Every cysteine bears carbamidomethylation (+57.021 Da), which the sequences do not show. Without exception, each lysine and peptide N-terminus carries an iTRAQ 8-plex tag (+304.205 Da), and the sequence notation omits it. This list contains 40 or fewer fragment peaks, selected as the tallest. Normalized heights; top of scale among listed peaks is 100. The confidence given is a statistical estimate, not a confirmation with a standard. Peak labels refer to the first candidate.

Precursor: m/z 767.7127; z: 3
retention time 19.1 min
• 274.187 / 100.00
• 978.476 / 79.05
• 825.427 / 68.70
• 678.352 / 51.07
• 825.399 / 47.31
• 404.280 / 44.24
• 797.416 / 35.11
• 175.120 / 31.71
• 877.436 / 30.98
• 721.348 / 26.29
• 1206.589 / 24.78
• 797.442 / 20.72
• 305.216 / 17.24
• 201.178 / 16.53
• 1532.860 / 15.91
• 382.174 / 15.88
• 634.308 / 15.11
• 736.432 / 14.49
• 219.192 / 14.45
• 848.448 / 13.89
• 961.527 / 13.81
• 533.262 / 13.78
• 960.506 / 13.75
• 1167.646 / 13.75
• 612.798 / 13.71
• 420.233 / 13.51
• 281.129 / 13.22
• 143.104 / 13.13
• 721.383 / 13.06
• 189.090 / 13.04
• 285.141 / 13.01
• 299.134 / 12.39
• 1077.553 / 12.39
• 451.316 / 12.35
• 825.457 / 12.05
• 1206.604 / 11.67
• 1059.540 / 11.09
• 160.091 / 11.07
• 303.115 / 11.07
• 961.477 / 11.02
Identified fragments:
m/z 274.187: y2
m/z 978.476: y10
m/z 825.427: b5
m/z 678.352: b4
m/z 404.280: b1
m/z 175.120: y1
m/z 877.436: y9
m/z 721.348: y7
m/z 1206.589: b9-18
m/z 634.308: y6
m/z 533.262: y5
m/z 299.134: int(PSN)
m/z 1077.553: y11
m/z 1059.540: y11-18
m/z 961.477: y10-17
Matches:
#1 VCGGFPSNTVTGVSTSGDVR, confident, 99%
Elemental formula: C89[13C]7H157N28[15N]O34S; Theoretical neutral mass: 2300.1374 Da; Mass error: -9.2 ppm; Explained intensity: 57%; Cleavages seen: 11 of 19; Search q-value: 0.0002; Organism: Arachis hypogaea; Neutral mass: 2300.116 Da

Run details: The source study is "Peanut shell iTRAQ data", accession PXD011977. Organism of origin: Arachis hypogaea. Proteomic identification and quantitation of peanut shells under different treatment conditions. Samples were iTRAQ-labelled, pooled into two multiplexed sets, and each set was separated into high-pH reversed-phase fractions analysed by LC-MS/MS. Recorded for this sample: run type: fraction series; material: shell; extract: high-pH reversed-phase peptide fraction; itraq channels: mixed treatment conditions. The peptides come from proteins digested with trypsin. Data acquired on TripleTOF 5600.